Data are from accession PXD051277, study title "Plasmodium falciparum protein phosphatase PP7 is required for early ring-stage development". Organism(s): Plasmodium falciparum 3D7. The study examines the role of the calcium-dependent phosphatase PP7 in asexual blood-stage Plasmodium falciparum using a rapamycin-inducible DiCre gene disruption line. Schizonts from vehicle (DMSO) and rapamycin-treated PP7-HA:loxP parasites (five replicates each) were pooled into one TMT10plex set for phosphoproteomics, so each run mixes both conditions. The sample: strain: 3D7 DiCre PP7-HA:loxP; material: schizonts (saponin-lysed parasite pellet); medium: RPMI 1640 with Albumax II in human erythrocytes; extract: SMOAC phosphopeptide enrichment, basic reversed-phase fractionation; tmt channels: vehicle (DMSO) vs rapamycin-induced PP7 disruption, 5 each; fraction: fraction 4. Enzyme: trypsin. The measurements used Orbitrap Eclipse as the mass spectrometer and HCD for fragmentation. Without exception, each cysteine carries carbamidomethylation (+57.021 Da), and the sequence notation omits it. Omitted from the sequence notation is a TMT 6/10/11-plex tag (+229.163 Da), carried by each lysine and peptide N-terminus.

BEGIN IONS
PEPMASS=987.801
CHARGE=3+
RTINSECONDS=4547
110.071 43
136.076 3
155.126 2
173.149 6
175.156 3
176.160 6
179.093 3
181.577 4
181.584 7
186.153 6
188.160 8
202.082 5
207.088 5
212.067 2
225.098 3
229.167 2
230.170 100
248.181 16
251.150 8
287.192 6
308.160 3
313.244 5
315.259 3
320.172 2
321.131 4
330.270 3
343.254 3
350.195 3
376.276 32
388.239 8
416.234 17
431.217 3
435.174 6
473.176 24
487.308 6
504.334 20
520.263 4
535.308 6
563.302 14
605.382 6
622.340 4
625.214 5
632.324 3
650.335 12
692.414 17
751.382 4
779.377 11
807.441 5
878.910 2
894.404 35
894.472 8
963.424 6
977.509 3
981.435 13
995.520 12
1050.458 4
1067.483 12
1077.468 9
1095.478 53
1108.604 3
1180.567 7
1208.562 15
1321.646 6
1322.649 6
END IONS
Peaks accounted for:
  376.276 y1 +K
  504.334 y2 +Q
  605.382 y3 +T
  692.414 y4 +S
  807.441 y5 +D
  894.472 y6 +S
  995.520 y7 +T
  1108.604 y8 +I
  287.192 b1 +G
  416.234 b2 +E
  563.302 b3 +F
  650.335 b4 +S
  779.377 b5 +E
  894.404 b6 +D
  981.435 b7 +S
  1095.478 b8 +N
  1208.562 b9 +I
  1321.646 b10 +I
  487.308 y2-NH3
  977.509 y7-H2O
  632.324 b4-H2O
  963.424 b7-H2O
  1077.468 b8-H2O
  388.239 a2
  535.308 a3
  622.340 a4
  751.382 a5
  1067.483 a8
  1180.567 a9
  202.082 internal-SN
  251.150 internal-IH
  110.071 immonium H
  230.170 intact tag
  1322.649 b10 isotope
What it could be:
- GEFSEDSNIIHS(ph)NNITSDSTQK | secure
Mods: phosphorylation on S12
Theoretical neutral mass: 2960.3806 Da
Bond coverage: 18 of 21
Species: Plasmodium falciparum